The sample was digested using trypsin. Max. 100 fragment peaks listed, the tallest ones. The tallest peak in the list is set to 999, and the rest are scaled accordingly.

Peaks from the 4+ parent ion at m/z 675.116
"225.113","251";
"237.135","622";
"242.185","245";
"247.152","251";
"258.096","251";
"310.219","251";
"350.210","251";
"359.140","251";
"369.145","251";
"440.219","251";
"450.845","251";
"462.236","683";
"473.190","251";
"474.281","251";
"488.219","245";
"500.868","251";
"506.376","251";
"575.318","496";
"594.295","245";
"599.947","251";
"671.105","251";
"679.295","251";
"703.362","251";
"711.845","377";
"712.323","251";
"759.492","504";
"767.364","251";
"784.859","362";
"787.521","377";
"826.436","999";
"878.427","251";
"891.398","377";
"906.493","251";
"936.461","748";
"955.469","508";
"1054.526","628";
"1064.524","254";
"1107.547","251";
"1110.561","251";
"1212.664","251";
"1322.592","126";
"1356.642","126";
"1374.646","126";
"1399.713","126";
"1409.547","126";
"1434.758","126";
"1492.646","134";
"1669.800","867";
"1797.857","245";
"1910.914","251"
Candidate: VHLKPVLLQTEQEQVEHNLASER (prob. 0.99)
Molecular formula: C117H193N35O38
Theoretical neutral mass: 2696.4246 Da
Share of listed intensity explained: 48%
Precursor neutral mass: 2696.435 Da
Residues whose order the peaks leave open: V1-H2, P5-L7, E11-Q14, H17-N18, A20-R23
What each peak is:
ion	m/z
y7	826.436
y14	1669.800
y4	462.236
y9	1054.526
b2	237.135
y8	955.469
y5	575.318
y12-NH3^2	711.845
b7	787.521
y13^2	784.859
internal PVL	310.219
b3	350.210
y15^3	599.947
y19^2	1110.561
y16	1910.914
internal LK	242.185
y15	1797.857